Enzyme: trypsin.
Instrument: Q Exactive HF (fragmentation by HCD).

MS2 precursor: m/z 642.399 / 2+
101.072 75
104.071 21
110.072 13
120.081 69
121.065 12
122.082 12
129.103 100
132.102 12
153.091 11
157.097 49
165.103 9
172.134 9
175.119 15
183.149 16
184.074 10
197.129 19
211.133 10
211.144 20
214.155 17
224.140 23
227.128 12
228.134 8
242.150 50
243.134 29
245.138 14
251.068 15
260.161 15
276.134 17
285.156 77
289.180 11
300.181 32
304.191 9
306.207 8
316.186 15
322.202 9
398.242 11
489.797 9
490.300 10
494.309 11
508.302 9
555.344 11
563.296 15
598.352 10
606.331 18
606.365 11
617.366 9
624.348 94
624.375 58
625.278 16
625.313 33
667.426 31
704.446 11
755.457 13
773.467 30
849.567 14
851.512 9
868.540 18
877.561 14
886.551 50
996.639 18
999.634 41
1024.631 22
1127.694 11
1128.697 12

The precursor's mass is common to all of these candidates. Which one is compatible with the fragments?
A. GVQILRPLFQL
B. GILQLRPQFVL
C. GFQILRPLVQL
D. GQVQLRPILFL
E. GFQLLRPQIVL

Answer: A
The matched b and y ions number 13 for A, 1 for B, 3 for C, 3 for D and 1 for E.

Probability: 99%
Peak annotations: 132.102 (y1) | 260.161 (y2) | 617.366 (y5) | 773.467 (y6) | 886.551 (y7) | 999.634 (y8) | 1127.694 (y9) | 157.097 (b2) | 285.156 (b3) | 398.242 (b4) | 667.426 (b6) | 877.561 (b8) | 1024.631 (b9) | 242.150 (y2-H2O) | 243.134 (y2-NH3) | 129.103 (a2) | 849.567 (a8) | 996.639 (a9) | 101.072 (imm Q) | 120.081 (imm F) | 1128.697 (y9 isotope)